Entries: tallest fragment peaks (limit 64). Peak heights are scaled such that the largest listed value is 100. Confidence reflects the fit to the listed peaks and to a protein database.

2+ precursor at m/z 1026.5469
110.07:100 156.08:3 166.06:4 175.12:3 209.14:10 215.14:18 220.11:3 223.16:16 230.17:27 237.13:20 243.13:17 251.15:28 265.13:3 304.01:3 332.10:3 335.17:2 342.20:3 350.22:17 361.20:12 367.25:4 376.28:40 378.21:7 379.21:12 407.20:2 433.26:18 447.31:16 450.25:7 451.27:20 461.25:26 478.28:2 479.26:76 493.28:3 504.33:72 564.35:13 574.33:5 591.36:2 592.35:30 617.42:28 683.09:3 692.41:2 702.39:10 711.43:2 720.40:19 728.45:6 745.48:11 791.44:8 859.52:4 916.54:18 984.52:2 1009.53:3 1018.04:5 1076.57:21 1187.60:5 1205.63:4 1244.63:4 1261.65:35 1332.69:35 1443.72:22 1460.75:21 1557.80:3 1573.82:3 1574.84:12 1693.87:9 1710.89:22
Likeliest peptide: EIVHLQAGQC[+57.0215]GNQIGAK[+229.1629]
Chance of being right: 50%
Lower-ranked matches: EIVHIQAGQC[+57.0215]GNQIGAK[+229.1629] [50%]
Mass alone cannot separate the I and L versions.
Marked peaks for the leading candidate: 110.07 imm H, 479.26 b4, 504.33 y3, 376.28 y1, 1332.69 y11, 1261.65 y10, 592.35 b5, 251.15 int. HL, 617.42 y4, 230.17 intact tag, 461.25 b4-H2O, 1443.72 y12-NH3, 1710.89 y14, 1460.75 y12, 1076.57 y8, 451.27 a4, 237.13 int. VH, 720.40 b6, 215.14 a2, 916.54 y7, 243.13 b2, 350.22 int. IVH, 223.16 int. HL-CO, 447.31 y2, 564.35 a5, 379.21 int. HLQ, 745.48 y5, 702.39 b6-H2O, 209.14 int. VH-CO, 1693.87 y14-NH3, 791.44 b7, 450.25 int. HLQA, 728.45 y5-NH3, 574.33 b5-H2O, 1187.60 y9-NH3, 1244.63 y10-NH3, 859.52 y6, 1573.82 y13, 332.10 int. C[+57.0215]GN, 342.20 b3, 692.41 a6, 478.28 int. VHLQ

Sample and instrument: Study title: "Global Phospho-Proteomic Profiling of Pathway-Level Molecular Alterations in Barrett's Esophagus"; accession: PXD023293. The material is from Homo sapiens. The sample: material: esophageal biopsy; multiplexed: Barrett's esophagus, paired adjacent normal and non-Barrett's control biopsies. Digestion was done with trypsin. The instrument used was Q Exactive HF-X. Fragment m/z values are singly charged equivalents where a charge could be assigned, and as recorded otherwise.